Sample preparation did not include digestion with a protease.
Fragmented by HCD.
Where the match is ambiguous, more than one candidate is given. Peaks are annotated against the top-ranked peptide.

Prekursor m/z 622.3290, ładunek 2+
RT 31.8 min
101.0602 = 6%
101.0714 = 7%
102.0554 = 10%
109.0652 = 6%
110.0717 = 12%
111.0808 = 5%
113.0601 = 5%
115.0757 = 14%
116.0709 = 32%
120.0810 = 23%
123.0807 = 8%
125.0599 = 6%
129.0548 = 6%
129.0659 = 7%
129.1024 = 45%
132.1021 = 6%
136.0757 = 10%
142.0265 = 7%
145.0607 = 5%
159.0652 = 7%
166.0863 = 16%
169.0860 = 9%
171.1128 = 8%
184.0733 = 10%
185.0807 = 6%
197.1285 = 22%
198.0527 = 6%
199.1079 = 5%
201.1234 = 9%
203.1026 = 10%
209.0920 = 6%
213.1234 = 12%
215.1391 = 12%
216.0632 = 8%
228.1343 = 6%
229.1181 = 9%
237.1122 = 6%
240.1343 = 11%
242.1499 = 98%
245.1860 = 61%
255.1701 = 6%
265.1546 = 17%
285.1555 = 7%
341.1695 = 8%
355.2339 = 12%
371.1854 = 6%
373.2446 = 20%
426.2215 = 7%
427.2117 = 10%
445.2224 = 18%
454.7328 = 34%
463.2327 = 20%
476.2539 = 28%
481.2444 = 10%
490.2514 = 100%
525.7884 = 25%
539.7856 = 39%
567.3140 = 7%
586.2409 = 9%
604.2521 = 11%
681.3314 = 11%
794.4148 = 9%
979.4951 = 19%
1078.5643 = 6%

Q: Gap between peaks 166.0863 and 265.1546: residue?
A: Taking the difference yields 99.0683, in agreement with valine (V), residue mass 99.0684.

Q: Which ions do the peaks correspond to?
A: {"imm(Q)": 101.0714, "imm(E)": 102.0554, "imm(H)": 110.0717, "imm(F)": 120.0810, "y1": 166.0863, "internal LGG": 228.1343, "b2-18": 240.1343, "y2": 265.1546, "internal GGAV": 285.1555, "b6^2": 341.1695, "b8^2": 426.2215, "b9^2": 454.7328, "b10-18^2": 481.2444, "b10^2": 490.2514, "b11^2": 539.7856, "b6": 681.3314, "b7": 794.4148, "b10": 979.4951, "b11": 1078.5643}

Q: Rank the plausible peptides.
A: KEQASHLGGAVF (almost certain)

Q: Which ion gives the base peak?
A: The identity of the m/z 490.2514 peak is b10^2: the first 10 residues (KEQASHLGGA), charge 2+.

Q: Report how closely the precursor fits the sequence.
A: Against the calculated m/z of 622.3251, the error is +6.2 ppm.

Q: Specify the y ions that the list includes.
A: y1 and y2.

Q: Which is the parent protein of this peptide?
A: Beta-synuclein (Sncb, Q91ZZ3), residues 59 to 70.